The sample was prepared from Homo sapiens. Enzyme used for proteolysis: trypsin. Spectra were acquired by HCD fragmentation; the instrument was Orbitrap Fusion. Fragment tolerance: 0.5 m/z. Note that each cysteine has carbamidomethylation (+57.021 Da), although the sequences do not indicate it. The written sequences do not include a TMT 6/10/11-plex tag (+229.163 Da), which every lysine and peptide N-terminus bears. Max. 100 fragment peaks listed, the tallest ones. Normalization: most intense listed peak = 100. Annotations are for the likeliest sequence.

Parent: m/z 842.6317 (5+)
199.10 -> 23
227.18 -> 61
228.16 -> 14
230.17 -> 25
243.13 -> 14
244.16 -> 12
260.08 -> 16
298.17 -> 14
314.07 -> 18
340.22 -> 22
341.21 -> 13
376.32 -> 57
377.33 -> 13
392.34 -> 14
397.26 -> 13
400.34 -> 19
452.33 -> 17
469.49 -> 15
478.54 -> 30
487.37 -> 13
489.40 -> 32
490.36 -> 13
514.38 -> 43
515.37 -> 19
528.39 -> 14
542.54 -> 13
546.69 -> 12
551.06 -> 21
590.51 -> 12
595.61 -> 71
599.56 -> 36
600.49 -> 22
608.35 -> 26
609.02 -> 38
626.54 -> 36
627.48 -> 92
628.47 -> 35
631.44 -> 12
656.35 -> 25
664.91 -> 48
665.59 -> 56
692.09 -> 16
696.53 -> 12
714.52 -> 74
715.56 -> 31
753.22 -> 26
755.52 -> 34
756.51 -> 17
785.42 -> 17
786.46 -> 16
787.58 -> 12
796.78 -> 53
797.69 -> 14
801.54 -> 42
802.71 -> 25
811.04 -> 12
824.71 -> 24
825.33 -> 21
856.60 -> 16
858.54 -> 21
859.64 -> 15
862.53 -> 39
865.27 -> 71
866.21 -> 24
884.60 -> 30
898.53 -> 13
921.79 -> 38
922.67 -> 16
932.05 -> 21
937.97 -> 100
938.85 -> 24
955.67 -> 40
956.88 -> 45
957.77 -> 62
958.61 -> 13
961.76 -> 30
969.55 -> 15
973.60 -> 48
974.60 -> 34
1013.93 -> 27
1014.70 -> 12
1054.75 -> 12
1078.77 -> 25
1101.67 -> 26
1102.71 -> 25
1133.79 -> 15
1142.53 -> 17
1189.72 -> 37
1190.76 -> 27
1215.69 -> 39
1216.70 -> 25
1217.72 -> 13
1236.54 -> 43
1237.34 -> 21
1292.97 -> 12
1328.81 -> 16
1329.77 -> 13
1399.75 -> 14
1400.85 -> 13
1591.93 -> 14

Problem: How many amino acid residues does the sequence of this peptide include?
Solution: 35 residues.

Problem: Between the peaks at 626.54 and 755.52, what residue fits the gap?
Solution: Taking the difference yields 128.98, in agreement with glutamate (E), residue mass 129.04.

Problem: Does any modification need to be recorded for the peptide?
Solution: No reportable modification.

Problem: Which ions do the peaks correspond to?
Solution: b4 (627.48); b5 (714.52); y13++ (865.27); y8++ (595.61); y1 (376.32); b8 (973.60); y20++ (1236.54); b3 (514.38); b6 (801.54); y6 (955.67); y21+++ (862.53); b10 (1215.69); y8 (1189.72); y3 (626.54); b4 isotope (628.47); b8 isotope (974.60); y4 (755.52); y2 (489.40); b5 isotope (715.56); y5 (884.60); y6++ (478.54); y8 isotope (1190.76); b9 (1101.67); b10 isotope (1216.70); b6 isotope (802.71); b7 (858.54); b3 isotope (515.37); b2 (400.34); y4 isotope (756.51); b11 (1328.81); b12 (1399.75); y12 (1591.93); b11 isotope (1329.77); b12 isotope (1400.85); y1 isotope (377.33); y2 isotope (490.36); b5-H2O (696.53); y21++ (1292.97)

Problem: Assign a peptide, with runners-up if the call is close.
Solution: GINLSSGDQNLAPEIGMQEIALHSGEEPHAEEHLK (confident, 99%)

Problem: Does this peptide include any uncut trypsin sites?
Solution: Count: 0.

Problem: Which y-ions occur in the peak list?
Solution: y1, y2, y3, y4, y5, y6, y8, y12, y13, y20 and y21.

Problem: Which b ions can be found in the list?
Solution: b2, b3, b4, b5, b6, b7, b8, b9, b10, b11 and b12.

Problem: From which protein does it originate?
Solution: Protein SON (SON, P18583), residues 1486 to 1520.